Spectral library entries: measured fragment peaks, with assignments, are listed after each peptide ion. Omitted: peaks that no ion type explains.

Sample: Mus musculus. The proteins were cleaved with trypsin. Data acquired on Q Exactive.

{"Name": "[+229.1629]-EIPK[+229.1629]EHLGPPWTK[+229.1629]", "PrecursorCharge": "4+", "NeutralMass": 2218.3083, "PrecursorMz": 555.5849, "mz": [102.055, 110.072, 230.170, 359.212, 376.276, 380.731, 398.243, 429.255, 454.944, 463.808, 472.297, 477.323, 528.329, 596.860, 653.407, 663.404, 681.914, 760.456], "intensity": [67, 657, 999, 121, 459, 59, 145, 99, 122, 194, 160, 284, 653, 410, 84, 161, 161, 336], "ion": ["E immonium", "H immonium", "whole tag", "b1", "y1", "y4^2+", "b6^3+", "y5^2+", "b8^3+", "b4^2+", "b2", "y2", "b5^2+", "b6^2+", "b7^2+", "y3", "b8^2+", "y4"]}
Confidence in the match: high

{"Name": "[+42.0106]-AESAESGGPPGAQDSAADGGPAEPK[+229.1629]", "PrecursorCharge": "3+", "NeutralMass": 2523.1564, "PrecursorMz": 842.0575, "mz": [102.055, 114.055, 141.102, 155.082, 159.076, 169.097, 201.087, 212.103, 226.118, 230.170, 243.097, 270.108, 283.140, 288.119, 298.140, 302.135, 312.119, 323.172, 330.131, 354.177, 355.161, 376.277, 383.157, 385.734, 401.168, 417.161, 451.228, 469.203, 473.329, 530.208, 566.258, 584.362, 602.369, 617.242, 673.411, 731.293, 770.462, 827.482, 884.506, 888.936, 897.450, 999.529, 1070.559, 1343.664], "intensity": [68, 79, 40, 46, 36, 71, 18, 15, 34, 134, 138, 15, 16, 58, 66, 32, 393, 52, 107, 17, 15, 109, 344, 58, 119, 18, 54, 36, 999, 79, 87, 52, 78, 13, 45, 15, 157, 41, 117, 33, 147, 55, 48, 13], "ion": ["E immonium", "b1", "int(PA-CO)", "int(GP)", "int(SA)", "int(PA)", "int(AE)", "int(GGP)", "int(PGA)", "whole tag", "b2", "int(ESA-H2O)", "int(GGPA)", "int(ESA)", "int(PAE)", "a3", "b3-H2O", "int(PPGA)", "b3", "int(PGAQ)", "int(GPAE)", "y1", "b4-H2O", "y5^2+", "b4", "int(ESAE)", "int(PPGAQ)", "int(PGAQD)", "y2", "b5", "int(PPGAQD)", "y3-H2O", "y3", "b6", "y4", "b8", "y5", "y6", "y7", "y17-NH3^2+", "y17^2+", "y8", "y9", "y12"]}
Confidence in the match: high